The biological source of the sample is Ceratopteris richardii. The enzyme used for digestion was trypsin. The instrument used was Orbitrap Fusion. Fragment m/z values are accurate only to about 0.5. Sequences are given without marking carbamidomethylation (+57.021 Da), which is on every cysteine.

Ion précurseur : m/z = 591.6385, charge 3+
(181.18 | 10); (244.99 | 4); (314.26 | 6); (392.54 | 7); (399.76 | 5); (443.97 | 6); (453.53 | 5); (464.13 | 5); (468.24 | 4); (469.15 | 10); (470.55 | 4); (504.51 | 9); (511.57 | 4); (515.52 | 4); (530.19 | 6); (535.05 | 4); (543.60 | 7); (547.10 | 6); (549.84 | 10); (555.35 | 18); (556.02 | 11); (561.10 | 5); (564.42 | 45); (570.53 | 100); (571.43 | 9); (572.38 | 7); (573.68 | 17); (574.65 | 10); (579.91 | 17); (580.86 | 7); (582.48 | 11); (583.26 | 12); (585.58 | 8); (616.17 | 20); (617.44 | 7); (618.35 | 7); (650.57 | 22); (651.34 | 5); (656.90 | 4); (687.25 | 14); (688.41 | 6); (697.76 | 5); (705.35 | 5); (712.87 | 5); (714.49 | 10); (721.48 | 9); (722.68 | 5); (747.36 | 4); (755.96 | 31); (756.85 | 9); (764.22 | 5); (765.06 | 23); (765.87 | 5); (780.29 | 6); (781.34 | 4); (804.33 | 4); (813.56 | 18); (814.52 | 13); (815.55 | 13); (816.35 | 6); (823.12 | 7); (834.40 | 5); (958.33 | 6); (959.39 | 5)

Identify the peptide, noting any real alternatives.
1) M(ox)PTKLELEQAFHQGK, probability 99%

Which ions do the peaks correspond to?
244.99 (b2), 469.15 (y4), 570.53 (b10-18(2+)), 616.17 (y5), 650.57 (y11(2+)), 687.25 (y6), 688.41 (y6 M+1), 714.49 (y12(2+)), 721.48 (b12(2+)), 755.96 (y13-18(2+)), 765.06 (y13(2+)), 813.56 (y14(2+)), 958.33 (b8)